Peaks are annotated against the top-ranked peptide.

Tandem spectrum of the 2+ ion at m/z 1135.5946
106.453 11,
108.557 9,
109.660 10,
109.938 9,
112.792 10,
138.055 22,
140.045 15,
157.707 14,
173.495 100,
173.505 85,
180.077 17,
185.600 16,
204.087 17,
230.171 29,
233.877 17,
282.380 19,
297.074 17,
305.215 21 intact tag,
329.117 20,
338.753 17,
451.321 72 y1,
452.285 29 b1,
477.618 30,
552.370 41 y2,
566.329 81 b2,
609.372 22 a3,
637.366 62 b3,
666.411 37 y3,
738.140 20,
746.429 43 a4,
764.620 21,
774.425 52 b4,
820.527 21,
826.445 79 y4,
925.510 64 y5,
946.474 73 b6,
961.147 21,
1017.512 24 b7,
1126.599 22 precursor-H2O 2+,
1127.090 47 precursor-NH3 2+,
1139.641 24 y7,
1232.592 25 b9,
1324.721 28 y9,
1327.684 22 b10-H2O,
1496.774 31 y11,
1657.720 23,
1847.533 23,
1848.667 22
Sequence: [+304.2071]-FNAHGDANTIVC[+57.0215]NTK[+304.2071] (confident, 99%)
Modifications: a TMTpro tag on the N-terminus, carbamidomethylation on C12 and a TMTpro tag on K15; Calculated mass: 2269.1770 Da; Error: -1.1 ppm; Explained intensity: 59%; Bonds covered: 13 of 14; Protein match: Galectin-1 (Lgals1, P16045); Organism: Mus musculus; Residues the ladder does not order: G5-D6

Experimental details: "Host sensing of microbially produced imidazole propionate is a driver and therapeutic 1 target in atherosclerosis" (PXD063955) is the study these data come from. Organism of origin: Mus musculus. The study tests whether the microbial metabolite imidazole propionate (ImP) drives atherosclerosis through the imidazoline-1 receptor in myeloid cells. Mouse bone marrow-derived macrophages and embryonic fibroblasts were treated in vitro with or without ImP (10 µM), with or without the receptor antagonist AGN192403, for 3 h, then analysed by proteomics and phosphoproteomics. The digest was prepared with trypsin. Spectra were recorded on Orbitrap Fusion using HCD fragmentation.